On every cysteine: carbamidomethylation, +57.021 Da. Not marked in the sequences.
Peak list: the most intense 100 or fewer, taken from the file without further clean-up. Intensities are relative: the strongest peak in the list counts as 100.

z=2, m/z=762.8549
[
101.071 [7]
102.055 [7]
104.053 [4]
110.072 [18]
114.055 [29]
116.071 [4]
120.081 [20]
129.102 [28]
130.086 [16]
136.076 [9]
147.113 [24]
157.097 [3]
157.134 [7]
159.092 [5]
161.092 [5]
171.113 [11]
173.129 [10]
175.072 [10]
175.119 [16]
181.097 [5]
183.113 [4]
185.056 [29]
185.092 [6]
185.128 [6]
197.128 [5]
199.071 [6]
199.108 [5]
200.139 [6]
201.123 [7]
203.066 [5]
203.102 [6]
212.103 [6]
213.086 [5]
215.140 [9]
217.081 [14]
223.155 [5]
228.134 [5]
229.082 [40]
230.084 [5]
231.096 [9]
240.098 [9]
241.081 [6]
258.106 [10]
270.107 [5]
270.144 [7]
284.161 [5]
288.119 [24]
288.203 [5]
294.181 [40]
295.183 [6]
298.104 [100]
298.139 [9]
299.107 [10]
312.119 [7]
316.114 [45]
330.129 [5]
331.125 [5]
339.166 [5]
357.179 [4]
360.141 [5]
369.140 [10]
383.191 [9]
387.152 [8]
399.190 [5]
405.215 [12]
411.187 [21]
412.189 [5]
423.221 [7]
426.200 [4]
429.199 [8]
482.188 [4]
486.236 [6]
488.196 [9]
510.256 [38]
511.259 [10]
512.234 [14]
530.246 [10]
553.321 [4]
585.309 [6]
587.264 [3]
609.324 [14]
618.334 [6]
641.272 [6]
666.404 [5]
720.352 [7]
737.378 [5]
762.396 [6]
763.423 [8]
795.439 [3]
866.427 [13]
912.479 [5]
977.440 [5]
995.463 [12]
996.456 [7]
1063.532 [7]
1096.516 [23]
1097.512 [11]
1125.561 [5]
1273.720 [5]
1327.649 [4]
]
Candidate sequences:
1. (+42.01)-ADSLTEEQVSEFK | very high, 99%
PTMs: acetylation on the N-terminus
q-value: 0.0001
Source protein: Calmodulin (cmd-1, P61859)
Location: 2-14
Protein's organism: Neurospora crassa
Annotation:
ion	m/z
b3-H2O	298.104
b3	316.114
y2	294.181
b2	229.082
y4	510.256
int DS-H2O	185.056
b1	114.055
y1-H2O	129.102
y1	147.113
a3	288.119
y9	1096.516
b4-H2O	411.187
imm F	120.081
y1-NH3	130.086
int SE	217.081
y5	609.324
b5-H2O	512.234
y7	866.427
y3-H2O	405.215
y8	995.463
y9 iso1	1097.512
b5	530.246
int SL-CO	173.129
int DS-CO	175.072
b3-H2O iso1	299.107
y4 iso1	511.259
int EEQ-H2O	369.140
int EQ	258.106
int LT	215.140
int TE	231.096
int TEEQ	488.196
int EQ-H2O	240.098
int EEQ	387.152
b4	429.199
int SL	201.123
imm Q	101.071
imm E	102.055
y6-NH3	720.352
y3	423.221
y2 iso1	295.183
b6-H2O	641.272
int QV-CO	200.139
int SE-H2O	199.071
int TE-CO	203.102
int DS	203.066
int TE-H2O	213.086
int EQV-H2O	339.166
b4-H2O iso1	412.189
int QV	228.134
b2 iso1	230.084
int TEE	360.141
int LT-H2O	197.128
y6	737.378
int EQV	357.179
int SL-H2O	183.113

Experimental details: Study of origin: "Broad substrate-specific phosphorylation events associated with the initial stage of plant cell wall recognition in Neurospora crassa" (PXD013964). In terms of species, the sample is from Neurospora crassa. The sample: strain: FGSC 2489; genotype: wild type; medium: Vogel's salts, pre-grown on 2% sucrose; treatment: glucomannodextrins; dose: 2 mM; time: 2 minute. Cleaved with trypsin. Instrument used: Q Exactive.